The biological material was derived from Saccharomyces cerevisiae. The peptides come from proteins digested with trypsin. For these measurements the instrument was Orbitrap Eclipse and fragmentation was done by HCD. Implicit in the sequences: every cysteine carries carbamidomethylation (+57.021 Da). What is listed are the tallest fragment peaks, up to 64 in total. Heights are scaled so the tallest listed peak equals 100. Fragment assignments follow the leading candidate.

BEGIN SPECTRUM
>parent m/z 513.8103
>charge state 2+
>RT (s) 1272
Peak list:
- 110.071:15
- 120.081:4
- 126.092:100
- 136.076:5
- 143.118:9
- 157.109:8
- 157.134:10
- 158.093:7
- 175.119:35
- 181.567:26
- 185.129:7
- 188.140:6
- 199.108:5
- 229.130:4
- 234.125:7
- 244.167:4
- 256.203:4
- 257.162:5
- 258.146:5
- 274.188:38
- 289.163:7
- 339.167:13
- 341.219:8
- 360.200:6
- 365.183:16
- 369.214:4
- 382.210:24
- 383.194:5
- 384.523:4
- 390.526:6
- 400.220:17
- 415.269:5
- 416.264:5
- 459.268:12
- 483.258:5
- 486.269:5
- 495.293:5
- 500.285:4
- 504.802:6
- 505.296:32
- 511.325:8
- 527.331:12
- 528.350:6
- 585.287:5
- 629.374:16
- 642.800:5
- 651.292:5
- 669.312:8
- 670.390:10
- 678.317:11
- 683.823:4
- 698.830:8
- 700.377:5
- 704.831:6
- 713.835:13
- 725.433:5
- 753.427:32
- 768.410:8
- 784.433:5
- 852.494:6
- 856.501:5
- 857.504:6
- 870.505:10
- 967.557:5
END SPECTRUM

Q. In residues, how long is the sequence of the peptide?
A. Residues: 8.

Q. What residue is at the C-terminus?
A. Arginine, R.

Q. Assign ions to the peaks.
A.
* 126.092 = K(ac)-17 immonium
* 143.118 = K(ac) immonium
* 157.109 = y1-18
* 158.093 = y1-17
* 175.119 = y1
* 257.162 = y2-17
* 274.188 = y2
* 483.258 = y4-17
* 500.285 = y4
* 504.802 = precursor-18^2
* 505.296 = precursor-17^2
* 527.331 = b4
* 670.390 = y5
* 725.433 = a6
* 753.427 = b6
* 852.494 = b7
* 870.505 = y7

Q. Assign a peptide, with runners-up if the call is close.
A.
1. RSLK[Acetyl]PEVR: 98%